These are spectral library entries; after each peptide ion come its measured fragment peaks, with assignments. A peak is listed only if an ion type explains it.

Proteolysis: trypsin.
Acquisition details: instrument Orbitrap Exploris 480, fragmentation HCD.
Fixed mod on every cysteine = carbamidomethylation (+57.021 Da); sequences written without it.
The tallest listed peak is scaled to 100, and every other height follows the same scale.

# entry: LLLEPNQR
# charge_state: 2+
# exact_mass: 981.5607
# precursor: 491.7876
(101.071 4) (imm Q)
(102.055 3) (imm E)
(175.119 13) (y1)
(199.180 71) (a2)
(227.175 50) (b2)
(257.640 6) (y4++)
(313.154 2) (y5-H2O++)
(340.258 7) (b3)
(435.240 5) (y7++)
(497.246 5) (y4-NH3)
(514.273 74) (y4)
(625.301 4) (y5-H2O)
(643.314 33) (y5)
(739.379 2) (y6-NH3)
(756.400 100) (y6)
(869.478 18) (y7)
$$$$
Estimated confidence: very high

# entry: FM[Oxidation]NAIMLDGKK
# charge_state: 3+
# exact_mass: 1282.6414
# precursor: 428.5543
(104.053 21) (imm M)
(120.081 100) (imm F)
(129.102 37) (y1-H2O)
(130.086 18) (y1-NH3)
(147.113 41) (y1)
(295.111 5) (b2)
(301.151 3) (int DGK)
(332.229 8) (y3)
(409.152 5) (b3)
(447.257 18) (y4)
(452.194 3) (a4)
(480.191 19) (b4)
(529.279 3) (b5-CH4SO)
(560.338 16) (y5)
(576.250 3) (b5-NH3)
(593.271 7) (b5)
(691.382 14) (y6)
$$$$
Estimated confidence: very high